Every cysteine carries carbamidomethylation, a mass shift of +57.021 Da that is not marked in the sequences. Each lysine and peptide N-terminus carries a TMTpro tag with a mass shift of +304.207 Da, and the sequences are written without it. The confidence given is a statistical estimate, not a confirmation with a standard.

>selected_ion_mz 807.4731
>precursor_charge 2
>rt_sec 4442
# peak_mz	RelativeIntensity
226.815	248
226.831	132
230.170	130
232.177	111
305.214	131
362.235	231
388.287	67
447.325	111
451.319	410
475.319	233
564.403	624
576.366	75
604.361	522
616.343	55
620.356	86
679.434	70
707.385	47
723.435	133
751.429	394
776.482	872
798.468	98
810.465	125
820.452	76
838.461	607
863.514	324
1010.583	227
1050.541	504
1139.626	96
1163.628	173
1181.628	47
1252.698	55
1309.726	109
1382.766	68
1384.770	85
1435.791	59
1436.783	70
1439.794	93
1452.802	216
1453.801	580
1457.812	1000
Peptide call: GLEFSPDLK
Conf.: 99%
Mods: only the fixed ones
Molecular formula: C62[13C]14H122N12[15N]4O21
Theoretical neutral mass: 1612.9322 Da
Bonds covered: 8 of 8
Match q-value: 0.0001
Observed mass: 1612.932 Da
Annotation: y4 at 776.482; y2 at 564.403; b5 at 838.461; b3 at 604.361; b7 at 1050.541; y1 at 451.319; b4 at 751.429; y5 at 863.514; b2 at 475.319; b1 at 362.235; y6 at 1010.583; b8 at 1163.628; a4 at 723.435; tag ion at 305.214; a5 at 810.465; a2 at 447.325; p-H2O++ at 798.468; y7 at 1139.626; b5-H2O at 820.452; a3 at 576.366; y3 at 679.434; y8 at 1252.698

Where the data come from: Proteins were digested with trypsin. Acquisition was done on Orbitrap Fusion Lumos.